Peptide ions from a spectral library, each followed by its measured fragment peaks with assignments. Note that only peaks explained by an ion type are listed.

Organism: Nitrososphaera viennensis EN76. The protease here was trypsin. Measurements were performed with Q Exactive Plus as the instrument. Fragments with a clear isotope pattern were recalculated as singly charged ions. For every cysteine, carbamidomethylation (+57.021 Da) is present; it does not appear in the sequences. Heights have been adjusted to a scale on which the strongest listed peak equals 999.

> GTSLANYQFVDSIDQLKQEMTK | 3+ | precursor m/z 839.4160
- x=173.129, ab=387, label=internal SL-CO
- x=186.088, ab=140, label=internal AN
- x=201.123, ab=245, label=internal SL
- x=228.098, ab=816, label=b3-H2O
- x=246.108, ab=122, label=b3
- x=248.161, ab=190, label=y2
- x=250.118, ab=154, label=internal NY-CO
- x=276.134, ab=83, label=internal QF
- x=278.113, ab=116, label=internal NY
- x=292.130, ab=332, label=internal YQ
- x=341.182, ab=276, label=b4-H2O
- x=379.200, ab=166, label=y3
- x=406.172, ab=257, label=internal NYQ
- x=412.220, ab=189, label=b5-H2O
- x=490.228, ab=117, label=y4-H2O
- x=508.239, ab=258, label=y4
- x=553.243, ab=90, label=internal NYQF
- x=636.301, ab=313, label=y5
- x=764.401, ab=273, label=y6
- x=877.478, ab=107, label=y7
- x=1005.535, ab=241, label=y8
- x=1120.564, ab=523, label=y9
- x=1233.649, ab=92, label=y10
- x=1320.681, ab=554, label=y11
- x=1435.705, ab=999, label=y12
- x=1534.782, ab=295, label=y13
- x=1681.857, ab=904, label=y14
- x=1792.879, ab=266, label=y15-NH3
- x=1809.914, ab=303, label=y15
- x=1972.975, ab=365, label=y16
- x=2087.015, ab=503, label=y17
- x=2158.049, ab=491, label=y18
Estimated confidence: confident

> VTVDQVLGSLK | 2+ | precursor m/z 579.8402
- x=84.045, ab=15, label=imm Q-NH3
- x=84.081, ab=64, label=imm K-NH3
- x=86.097, ab=155, label=imm L/I
- x=101.071, ab=38, label=imm Q
- x=129.102, ab=103, label=y1-H2O
- x=130.086, ab=49, label=y1-NH3
- x=147.113, ab=84, label=y1
- x=173.128, ab=999, label=a2
- x=183.113, ab=316, label=b2-H2O
- x=187.107, ab=21, label=internal VD-CO
- x=201.123, ab=699, label=b2
- x=215.102, ab=20, label=internal VD
- x=244.092, ab=71, label=internal DQ
- x=260.198, ab=55, label=y2
- x=282.182, ab=144, label=b3-H2O
- x=316.149, ab=52, label=internal TVD
- x=343.161, ab=147, label=internal VDQ
- x=347.229, ab=84, label=y3
- x=386.241, ab=18, label=y4-H2O
- x=404.250, ab=247, label=y4
- x=442.228, ab=39, label=internal VDQV
- x=517.334, ab=261, label=y5
- x=525.264, ab=22, label=b5-H2O
- x=616.402, ab=187, label=y6
- x=727.435, ab=63, label=y7-NH3
- x=744.461, ab=200, label=y7
- x=842.455, ab=16, label=y8-NH3
- x=859.488, ab=702, label=y8
- x=958.558, ab=596, label=y9
- x=1059.605, ab=175, label=y10
Estimated confidence: confident

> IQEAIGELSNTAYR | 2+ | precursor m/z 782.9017
- x=136.076, ab=21, label=imm Y
- x=175.119, ab=43, label=y1
- x=201.087, ab=34, label=internal EA
- x=225.123, ab=128, label=b2-NH3
- x=242.149, ab=438, label=b2
- x=258.108, ab=116, label=internal QE
- x=314.170, ab=20, label=internal EAI
- x=329.144, ab=138, label=internal QEA
- x=338.183, ab=27, label=y2
- x=354.168, ab=27, label=b3-NH3
- x=371.192, ab=263, label=b3
- x=425.203, ab=35, label=b4-NH3
- x=442.229, ab=242, label=b4
- x=510.267, ab=14, label=y4
- x=711.341, ab=174, label=y6
- x=824.432, ab=208, label=y7
- x=953.469, ab=124, label=y8
- x=1010.491, ab=999, label=y9
- x=1123.578, ab=379, label=y10
- x=1194.617, ab=225, label=y11
- x=1323.654, ab=481, label=y12
Estimated confidence: confident

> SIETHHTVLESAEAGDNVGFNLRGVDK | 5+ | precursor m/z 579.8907
- x=201.087, ab=40, label=internal AE
- x=201.123, ab=51, label=b2
- x=230.077, ab=81, label=internal DN
- x=244.092, ab=42, label=internal AGD
- x=262.140, ab=124, label=y2
- x=287.098, ab=73, label=internal GDN
- x=288.119, ab=21, label=internal ESA
- x=312.154, ab=60, label=b3-H2O
- x=330.167, ab=22, label=b3
- x=509.769, ab=94, label=b9^2
- x=552.814, ab=46, label=y10^2
- x=574.298, ab=149, label=b10^2
- x=609.830, ab=91, label=y11^2
- x=653.331, ab=36, label=b12^2
- x=705.333, ab=33, label=b6
- x=731.376, ab=99, label=y14^2
- x=801.455, ab=105, label=y7
- x=887.433, ab=32, label=b8-H2O
- x=905.448, ab=148, label=b8
- x=948.527, ab=91, label=y8
- x=1005.548, ab=999, label=y9
- x=1018.530, ab=97, label=b9
- x=1147.577, ab=30, label=b10
- x=1216.597, ab=380, label=b11-H2O
- x=1234.605, ab=165, label=b11
- x=1287.634, ab=146, label=b12-H2O
- x=1390.711, ab=184, label=y13
- x=1434.686, ab=132, label=b13
Estimated confidence: confident